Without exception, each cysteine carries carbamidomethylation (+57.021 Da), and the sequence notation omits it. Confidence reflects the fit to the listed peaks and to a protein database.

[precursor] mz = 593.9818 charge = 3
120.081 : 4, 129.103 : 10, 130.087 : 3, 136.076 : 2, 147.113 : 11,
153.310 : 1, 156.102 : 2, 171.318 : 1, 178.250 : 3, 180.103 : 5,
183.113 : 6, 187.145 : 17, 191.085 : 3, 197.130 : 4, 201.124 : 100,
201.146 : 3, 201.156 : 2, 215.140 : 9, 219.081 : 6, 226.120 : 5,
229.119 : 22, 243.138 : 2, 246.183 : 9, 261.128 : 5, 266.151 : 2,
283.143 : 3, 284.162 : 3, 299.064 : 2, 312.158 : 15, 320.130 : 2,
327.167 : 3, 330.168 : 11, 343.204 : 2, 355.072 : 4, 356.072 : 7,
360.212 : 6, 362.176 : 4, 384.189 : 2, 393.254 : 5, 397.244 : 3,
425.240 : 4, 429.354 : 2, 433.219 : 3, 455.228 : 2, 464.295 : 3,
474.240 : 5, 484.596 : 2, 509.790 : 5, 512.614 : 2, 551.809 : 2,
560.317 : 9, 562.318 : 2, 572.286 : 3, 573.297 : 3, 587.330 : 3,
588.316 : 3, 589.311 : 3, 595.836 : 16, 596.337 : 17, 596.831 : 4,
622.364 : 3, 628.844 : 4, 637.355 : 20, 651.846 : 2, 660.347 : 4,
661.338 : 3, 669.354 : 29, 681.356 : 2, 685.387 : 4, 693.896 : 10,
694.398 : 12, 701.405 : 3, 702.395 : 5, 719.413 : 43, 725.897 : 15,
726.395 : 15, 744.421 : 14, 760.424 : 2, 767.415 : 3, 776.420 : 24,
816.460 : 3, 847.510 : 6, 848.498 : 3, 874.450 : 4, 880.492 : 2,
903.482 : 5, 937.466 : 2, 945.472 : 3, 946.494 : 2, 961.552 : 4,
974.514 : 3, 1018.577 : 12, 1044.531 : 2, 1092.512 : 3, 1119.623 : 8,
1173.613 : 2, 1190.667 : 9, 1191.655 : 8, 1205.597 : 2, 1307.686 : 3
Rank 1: DLTLM(ox)ATGNKPSAAFVK
Conf.: 99%
Error: -0.1 ppm; Matched intensity: 79%; Protein match: Disease resistance R13L4/SHOC-2-like LRR domain-containing protein (CELE_F56A8.3, Q95ZS5); Location: 286-302; Measured neutral mass: 1778.924 Da; Order not shown by the fragments: D1-L2, S12-A13
Peaks accounted for: 120.08 imm(F), 129.10 y1-H2O, 130.09 y1-NH3, 147.11 y1, 187.15 int. LT-CO, 191.09 int. M(ox)A-CO, 197.13 y3^2, 201.12 a2, 215.14 int. LT, 219.08 int. M(ox)A, 229.12 b2, 246.18 y2, 261.13 int. LM(ox), 312.16 b3-H2O, 320.13 int. M(ox)AT, 327.17 int. PSAA, 330.17 b3, 360.21 y7^2, 362.18 int. TLM(ox), 393.25 y3, 425.24 b4-H2O, 433.22 int. TLM(ox)A, 464.30 y4, 474.24 int. PSAAF, 509.79 y10^2, 551.81 y11-NH3^2, 560.32 y11^2, 572.29 b5-H2O, 588.32 parent-NH3^3, 595.84 y12^2, 596.34 y12^2 13C, 622.36 y6, 637.36 y13-CH4SO^2, 660.35 y13-H2O^2, 669.35 y13^2, 693.90 y14-CH4SO^2, 694.40 y14-CH4SO^2 13C, 701.41 y7-H2O, 702.40 y7-NH3, 719.41 y7, 725.90 y14^2, 726.40 y14^2 13C, 744.42 y15-CH4SO^2, 767.42 y15-H2O^2, 776.42 y15^2, 847.51 y8, 961.55 y9, 1018.58 y10, 1119.62 y11, 1190.67 y12

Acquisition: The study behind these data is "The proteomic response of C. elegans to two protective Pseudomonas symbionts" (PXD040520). Material from Caenorhabditis elegans was analysed. Sample details: material: whole body; genotype: wild type; treatment: Pseudomonas lurida MYb11; time: 12 h post L4 (young adult); medium: peptone-free medium plates. Protease for the digest: trypsin. Mass spectrometer: Orbitrap Fusion Lumos. Fragmentation method: HCD.